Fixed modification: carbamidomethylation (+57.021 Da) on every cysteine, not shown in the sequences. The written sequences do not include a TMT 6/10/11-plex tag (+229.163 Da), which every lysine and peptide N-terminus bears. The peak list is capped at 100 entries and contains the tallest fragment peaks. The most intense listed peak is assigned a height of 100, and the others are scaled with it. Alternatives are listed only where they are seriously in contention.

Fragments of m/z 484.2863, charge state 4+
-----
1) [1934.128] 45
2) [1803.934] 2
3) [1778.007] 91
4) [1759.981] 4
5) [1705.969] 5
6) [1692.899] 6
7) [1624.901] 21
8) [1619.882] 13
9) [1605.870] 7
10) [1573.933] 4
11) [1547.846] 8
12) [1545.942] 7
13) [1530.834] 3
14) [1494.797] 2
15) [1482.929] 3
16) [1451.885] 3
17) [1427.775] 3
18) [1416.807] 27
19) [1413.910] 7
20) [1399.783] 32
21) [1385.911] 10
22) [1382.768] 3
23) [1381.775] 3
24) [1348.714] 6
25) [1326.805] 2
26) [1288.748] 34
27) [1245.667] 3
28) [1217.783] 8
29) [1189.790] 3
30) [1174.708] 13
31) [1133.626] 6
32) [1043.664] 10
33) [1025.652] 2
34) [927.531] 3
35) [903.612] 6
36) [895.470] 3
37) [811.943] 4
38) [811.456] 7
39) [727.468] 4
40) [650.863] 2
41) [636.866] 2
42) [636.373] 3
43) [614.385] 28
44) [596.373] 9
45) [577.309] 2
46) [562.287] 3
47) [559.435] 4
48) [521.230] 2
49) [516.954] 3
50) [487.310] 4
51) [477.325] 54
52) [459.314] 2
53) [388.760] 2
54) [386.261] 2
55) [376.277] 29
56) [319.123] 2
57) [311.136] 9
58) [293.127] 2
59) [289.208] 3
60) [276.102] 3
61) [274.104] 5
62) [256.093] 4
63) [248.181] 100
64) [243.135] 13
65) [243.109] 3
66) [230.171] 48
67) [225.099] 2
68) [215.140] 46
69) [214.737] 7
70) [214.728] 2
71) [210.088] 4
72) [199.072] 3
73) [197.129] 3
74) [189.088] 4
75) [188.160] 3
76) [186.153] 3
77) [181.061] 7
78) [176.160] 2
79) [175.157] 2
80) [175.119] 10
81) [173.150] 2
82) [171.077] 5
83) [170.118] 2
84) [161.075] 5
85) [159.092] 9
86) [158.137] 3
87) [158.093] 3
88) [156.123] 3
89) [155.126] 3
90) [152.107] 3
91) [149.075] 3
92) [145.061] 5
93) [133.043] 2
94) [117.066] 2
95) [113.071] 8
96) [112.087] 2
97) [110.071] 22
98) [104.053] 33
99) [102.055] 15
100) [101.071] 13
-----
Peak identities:
102.06: immonium E
112.09: immonium R-NH3
133.04: immonium C(cam)
158.09: y1-NH3
159.09: immonium W
175.12: y1
230.17: intact tag
521.23: y3
559.44: a1
1189.79: a5
1217.78: b5
1385.91: a7
1413.91: b7
1545.94: a8
1573.93: b8
1934.13: precursor
Best candidate: KSEKGPVCWR (strong, 90%)
Mods: only the fixed ones
Calculated mass: 1933.1176 Da
Precursor error: -0.8 ppm
Bonds covered: 4 of 9
Species: Homo sapiens
Precursor neutral mass: 1933.116 Da
Order taken from the database: K1-G5, P6-V7

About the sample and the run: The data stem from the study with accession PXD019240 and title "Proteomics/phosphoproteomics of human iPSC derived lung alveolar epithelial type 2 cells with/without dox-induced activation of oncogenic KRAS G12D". Species of origin: Homo sapiens. Sample conditions: strain: iPSC line with NKX2-1 GFP and SFTPC tdTomato reporters; material: iPSC-derived alveolar epithelial type 2 cells; genotype: doxycycline-inducible KRAS G12D in AAVS1; extract: whole proteome; tmt mix: doxycycline vs vehicle. The digest was prepared with trypsin. The instrument in this experiment was Q Exactive HF-X. Fragment peaks have been charge-reduced to 1+ wherever their charge could be determined.